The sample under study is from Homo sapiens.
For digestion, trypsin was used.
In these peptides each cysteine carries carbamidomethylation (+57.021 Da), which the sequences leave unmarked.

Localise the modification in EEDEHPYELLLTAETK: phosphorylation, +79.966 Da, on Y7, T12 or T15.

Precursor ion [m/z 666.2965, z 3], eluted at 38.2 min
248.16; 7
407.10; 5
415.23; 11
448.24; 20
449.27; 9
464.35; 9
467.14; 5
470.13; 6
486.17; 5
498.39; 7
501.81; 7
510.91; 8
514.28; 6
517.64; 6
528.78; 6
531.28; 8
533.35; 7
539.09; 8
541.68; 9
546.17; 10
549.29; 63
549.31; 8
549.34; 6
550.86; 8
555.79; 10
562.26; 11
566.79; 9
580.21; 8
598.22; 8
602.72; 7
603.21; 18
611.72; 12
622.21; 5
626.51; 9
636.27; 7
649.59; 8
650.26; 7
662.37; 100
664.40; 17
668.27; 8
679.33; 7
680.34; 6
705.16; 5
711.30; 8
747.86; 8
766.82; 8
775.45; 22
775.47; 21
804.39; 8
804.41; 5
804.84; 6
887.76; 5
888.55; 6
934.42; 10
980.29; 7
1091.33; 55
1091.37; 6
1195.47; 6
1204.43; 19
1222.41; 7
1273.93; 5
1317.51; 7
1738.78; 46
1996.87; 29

Position of the modification: Y7. Written out: EEDEHPY[Phospho]ELLLTAETK. What is seen for b(9)++ at 611.72, y(6) at 662.37 and y(7) at 775.45 fits Y7 and does not fit T12. Fits Y7, not T15: y(4) at 448.24, y(6) at 662.37 and y(7) at 775.45.

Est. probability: 99%
Fragment matches: 248.16 [y(2)], 448.24 [y(4)], 549.29 [y(5)], 662.37 [y(6)], 775.45 [y(7)], 888.55 [y(8)], 679.33 [y(11)++], 747.86 [y(12)++], 1738.78 [y(14)], 934.42 [y(15)++], 980.29 [b(7)], 1222.41 [b(9)], 611.72 [b(9)++], 668.27 [b(10)++], 531.28 [y(5)-H2O], 622.21 [b(5)-H2O], 1091.33 [b(8)-H2O], 546.17 [b(8)-H2O++], 1204.43 [b(9)-H2O], 602.72 [b(9)-H2O++], 1317.51 [b(10)-H2O], 1996.87 [prec], 470.13 [int. PY[Phospho]E]